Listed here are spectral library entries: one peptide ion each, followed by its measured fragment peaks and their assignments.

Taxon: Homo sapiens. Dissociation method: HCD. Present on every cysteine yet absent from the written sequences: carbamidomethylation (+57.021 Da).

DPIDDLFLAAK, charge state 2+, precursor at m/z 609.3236
120.081 (15) immonium F
125.071 (8)
129.103 (21) y1-H2O
130.086 (10) y1-NH3
133.065 (8)
133.086 (16)
147.113 (22) y1
167.055 (26)
167.082 (8)
171.076 (3)
177.113 (3)
183.149 (31)
185.092 (54) a2
196.061 (17)
200.140 (3) y2-H2O
201.123 (21) y2-NH3
211.143 (10)
213.087 (49) b2
218.150 (20) y2
221.085 (6)
225.043 (18)
226.043 (3)
227.041 (5)
229.118 (16)
233.165 (7)
239.095 (57)
241.091 (11)
261.159 (13)
285.010 (26)
289.187 (32) y3
298.175 (9) a3
299.062 (39)
300.157 (3)
301.062 (7)
303.020 (9)
308.160 (9) b3-H2O
317.218 (6)
326.172 (17) b3
332.196 (10) internal-FLA
344.145 (47) internal-IDD
344.975 (4)
355.070 (100)
373.081 (13)
376.186 (12) internal-DLF
402.271 (19) y4
415.036 (10)
415.181 (5)
418.996 (15)
441.202 (12) b4
457.230 (6) internal-IDDL
463.219 (7)
489.270 (3) internal-DLFL
491.215 (20) internal-DDLF
527.356 (7)
549.341 (16) y5
556.229 (3) b5
576.305 (3)
604.294 (11)
614.388 (6)
662.426 (12) y6
675.336 (8)
777.450 (11) y7
892.477 (32) y8
1005.565 (10) y9
Probability: 99%

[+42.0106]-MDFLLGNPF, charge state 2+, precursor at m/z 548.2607
83.050 (1)
85.029 (1)
86.097 (17) immonium L/I
87.056 (1) immonium N
88.040 (4) immonium D
95.086 (4)
97.065 (18)
97.308 (2)
97.314 (2)
98.061 (10)
99.044 (13)
99.081 (2)
101.060 (6)
104.053 (23) immonium M
107.086 (1)
109.065 (2)
109.101 (1)
111.044 (2)
111.081 (4)
113.060 (8)
115.076 (5)
120.081 (65) immonium F
121.102 (2)
123.081 (10)
125.060 (1)
127.040 (1)
129.102 (1)
131.070 (1)
137.096 (4)
139.075 (2)
146.063 (33) a1
147.113 (1)
157.086 (3)
166.086 (4) y1
169.085 (4)
174.058 (34) b1
179.106 (2)
199.180 (3) internal-LL-CO
213.022 (1)
213.041 (2)
227.175 (6) internal-LL
233.165 (2) internal-FL-CO
235.107 (19) internal-DF-CO
261.160 (2) internal-FL
263.104 (9) internal-DF
263.139 (100) y2
285.154 (6) internal-LGN
289.085 (23) b2
313.154 (1)
343.130 (4)
353.216 (2)
376.187 (9) internal-DFL
377.183 (3) y3
398.239 (4) internal-LLGN
408.158 (13) a3
415.196 (1)
417.176 (1) y4-NH3
432.222 (1)
434.206 (1) y4
436.152 (25) b3
503.230 (2)
530.261 (1) y5-NH3
615.316 (2)
660.351 (1)
Probability: 99%

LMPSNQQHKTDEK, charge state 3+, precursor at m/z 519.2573
104.053 (8) immonium M
110.072 (5) immonium H
124.112 (6)
129.102 (19) y1-H2O
130.086 (6) y1-NH3
147.113 (11) y1
157.098 (3) internal-PS-CO
167.055 (4)
169.133 (72)
175.119 (6)
185.092 (2) internal-PS
189.070 (3)
215.140 (4)
217.137 (52) a2
240.134 (4)
244.165 (4)
245.132 (9) b2
258.145 (18) y2-H2O
276.155 (22) y2
299.062 (18)
302.986 (4)
316.162 (2)
344.976 (2)
359.029 (3)
398.155 (3)
410.706 (2)
415.037 (4)
431.878 (2)
432.209 (3)
437.881 (34) y11+++
469.282 (6)
492.230 (7) y4
509.739 (2)
510.236 (3)
555.256 (4) internal-PSNQQ
555.765 (2) y9-NH3++
564.275 (8) y9++
574.761 (2)
583.266 (8)
592.271 (6)
598.788 (4) y10-H2O++
599.285 (5) y10-H2O++ isotope
604.303 (9)
607.792 (18) y10++
612.781 (4)
620.325 (9) y5
638.801 (3)
647.314 (14) y11-H2O++
651.247 (2)
656.318 (100) y11++
692.313 (5) internal-PSNQQH
721.839 (3) y12++
735.347 (6)
757.383 (7) y6
796.394 (4)
820.404 (4)
852.396 (1)
868.418 (2) y7-NH3
885.435 (4) y7
925.440 (3)
939.422 (3)
1013.497 (1) y8
1036.483 (13)
1165.516 (2)
Probability: 99%

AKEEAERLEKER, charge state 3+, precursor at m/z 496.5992
102.055 (1) immonium E
112.088 (1) immonium R-NH3
129.102 (56)
138.055 (2)
155.118 (2)
175.119 (7) y1
183.113 (2) b2-NH3
200.140 (8) b2
223.107 (2)
240.133 (1)
286.140 (2)
311.172 (1) b3-H2O
329.182 (3) b3
415.745 (3) y6++
432.257 (2) y3
461.901 (1)
467.245 (7)
472.920 (15) y11+++
475.580 (1)
490.596 (3) p-H2O+++
490.927 (4) p-NH3+++
507.775 (1)
515.786 (8) y8++
549.264 (1)
571.302 (2) y9-H2O++
571.799 (2) y9-NH3++
580.307 (20) y9++
627.312 (2)
635.823 (10) y10-H2O++
636.320 (10) y10-NH3++
644.828 (100) y10++
649.822 (1)
657.346 (1)
674.385 (2) y5
700.368 (1) y11-NH3++
708.876 (5) y11++
741.263 (2)
773.416 (2)
857.399 (1)
985.480 (1)
1114.540 (2)
Probability: 99%